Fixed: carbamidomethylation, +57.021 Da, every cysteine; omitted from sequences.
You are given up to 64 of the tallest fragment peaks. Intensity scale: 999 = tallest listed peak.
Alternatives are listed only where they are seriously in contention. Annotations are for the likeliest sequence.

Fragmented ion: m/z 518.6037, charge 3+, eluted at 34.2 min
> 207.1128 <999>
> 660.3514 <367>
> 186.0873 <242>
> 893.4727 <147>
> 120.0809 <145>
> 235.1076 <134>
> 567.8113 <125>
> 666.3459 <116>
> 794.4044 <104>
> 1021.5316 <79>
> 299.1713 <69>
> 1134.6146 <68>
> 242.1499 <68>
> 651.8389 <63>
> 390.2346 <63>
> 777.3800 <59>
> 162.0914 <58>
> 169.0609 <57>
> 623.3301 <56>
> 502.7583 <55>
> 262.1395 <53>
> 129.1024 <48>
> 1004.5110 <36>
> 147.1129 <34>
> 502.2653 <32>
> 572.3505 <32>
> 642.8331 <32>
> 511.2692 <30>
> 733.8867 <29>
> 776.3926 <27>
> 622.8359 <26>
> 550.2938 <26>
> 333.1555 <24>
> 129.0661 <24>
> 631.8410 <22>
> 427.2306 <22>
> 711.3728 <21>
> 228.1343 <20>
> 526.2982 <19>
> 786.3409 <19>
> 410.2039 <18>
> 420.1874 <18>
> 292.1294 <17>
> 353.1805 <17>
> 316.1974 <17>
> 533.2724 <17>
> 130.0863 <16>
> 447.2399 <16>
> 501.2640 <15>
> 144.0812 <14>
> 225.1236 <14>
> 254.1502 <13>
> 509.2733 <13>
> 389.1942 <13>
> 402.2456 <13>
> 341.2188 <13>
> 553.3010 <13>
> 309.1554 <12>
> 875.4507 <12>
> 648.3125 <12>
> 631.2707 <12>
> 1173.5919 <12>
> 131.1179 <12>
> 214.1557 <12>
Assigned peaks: 147.1129 [y1], 262.1395 [y2], 390.2346 [y3], 666.3459 [y5], 794.4044 [y6], 893.4727 [y7], 447.2399 [y7++], 1021.5316 [y8], 511.2692 [y8++], 1134.6146 [y9], 567.8113 [y9++], 631.8410 [y10++], 660.3514 [y11++], 733.8867 [y12++], 235.1076 [b2], 292.1294 [b3], 420.1874 [b4], 533.2724 [b5], 129.1024 [y1-H2O], 130.0863 [y1-NH3], 501.2640 [y4-H2O], 776.3926 [y6-H2O], 777.3800 [y6-NH3], 389.1942 [y6-NH3++], 1004.5110 [y8-NH3], 502.2653 [y8-H2O++], 502.7583 [y8-NH3++], 622.8359 [y10-H2O++], 623.3301 [y10-NH3++], 651.8389 [y11-NH3++], 207.1128 [a2], 186.0873 [int. GQ], 214.1557 [int. QL-CO], 228.1343 [int. QV], 242.1499 [int. QL], 299.1713 [int. GQL], 333.1555 [int. FGQ], 341.2188 [int. LQV], 427.2306 [int. GQLQ], 120.0809 [imm F]
Candidate: SFGQLQVQFEKDK
ID confidence: confident
Molecular formula: C70H108N18O22
Matched intensity: 88%
Backbone bonds with an ion: 11 of 12
Precursor neutral mass: 1552.789 Da
Order not shown by the fragments: F9-E10

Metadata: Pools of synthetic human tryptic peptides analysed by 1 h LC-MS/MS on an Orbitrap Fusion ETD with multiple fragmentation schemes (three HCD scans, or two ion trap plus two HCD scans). Conditions of this sample: run type: standard. The data were collected using HCD fragmentation. Source: synthetic peptides.